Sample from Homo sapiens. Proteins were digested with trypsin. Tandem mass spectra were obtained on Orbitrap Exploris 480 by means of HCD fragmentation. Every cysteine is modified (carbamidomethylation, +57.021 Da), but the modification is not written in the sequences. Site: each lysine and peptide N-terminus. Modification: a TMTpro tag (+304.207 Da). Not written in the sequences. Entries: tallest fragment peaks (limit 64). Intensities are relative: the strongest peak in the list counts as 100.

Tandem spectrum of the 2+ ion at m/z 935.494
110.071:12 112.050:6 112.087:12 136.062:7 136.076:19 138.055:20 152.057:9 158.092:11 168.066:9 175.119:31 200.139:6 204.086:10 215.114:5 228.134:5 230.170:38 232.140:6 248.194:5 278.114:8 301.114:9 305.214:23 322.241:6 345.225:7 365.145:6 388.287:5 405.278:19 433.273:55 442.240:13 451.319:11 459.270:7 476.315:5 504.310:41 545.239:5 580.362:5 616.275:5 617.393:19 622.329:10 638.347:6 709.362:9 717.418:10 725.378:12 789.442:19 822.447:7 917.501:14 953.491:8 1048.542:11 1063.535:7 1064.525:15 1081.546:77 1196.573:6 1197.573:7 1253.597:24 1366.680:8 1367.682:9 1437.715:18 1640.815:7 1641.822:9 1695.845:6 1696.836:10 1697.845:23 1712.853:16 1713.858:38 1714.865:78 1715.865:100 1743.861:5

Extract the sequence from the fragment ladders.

In neutral form, the 2+ precursor at m/z 935.494 has a mass of 1868.973 Da.

y ladder, starting at 19.018 for water plus a proton, read from the C-terminus:
y1 175.119: +156.101 = R
y2 232.140: +57.021 = G
y3 345.225: +113.085 = L/I
y4 459.270: +114.045 = N
y5 622.329: +163.059 = Y
y6 709.362: +87.033 = S
y7 822.447: +113.085 = L/I
y8 953.491: +131.044 = M
y9 1081.546: +128.055 = Q
y10 1196.573: +115.027 = D
y11 1253.597: +57.024 = G
y12 1366.680: +113.083 = L/I
y13 1437.715: +71.035 = A
Difference between MH+ and the last y ion: 432.27 = Q with the terminal +304.21

Here is the b series, read from the N-terminus and starting from a proton (1.007):
b1 433.273: +432.266 = Q with the terminal +304.21
b2 504.310: +71.037 = A
b3 617.393: +113.083 = L/I
b5 789.442: +172.049 = a gap, perhaps D + G
b6 917.501: +128.059 = Q
b7 1048.542: +131.041 = M

The matching peptide is QAIGDQMLSYNLGR; 1868.974 Da is its calculated mass. These steps cannot tell L from I.

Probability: 0.99
Ions assigned:
1081.546 → y9
433.273 → b1
504.310 → b2
175.119 → y1
1253.597 → y11
305.214 → intact tag
789.442 → b5
617.393 → b3
405.278 → a1
136.076 → immonium Y
1437.715 → y13
1064.525 → y9-NH3
917.501 → b6
442.240 → y4-NH3
112.087 → immonium R-NH3
1048.542 → b7
158.092 → y1-NH3
622.329 → y5
1367.682 → y12 iso1
709.362 → y6
301.114 → int. GDQ
953.491 → y8
1366.680 → y12
278.114 → int. YN
459.270 → y4
345.225 → y3
822.447 → y7
1197.573 → y10 iso1
1063.535 → y9-H2O
232.140 → y2
1196.573 → y10
200.139 → int. NL-CO
365.145 → int. SYN
476.315 → a2
215.114 → y2-NH3
228.134 → int. NL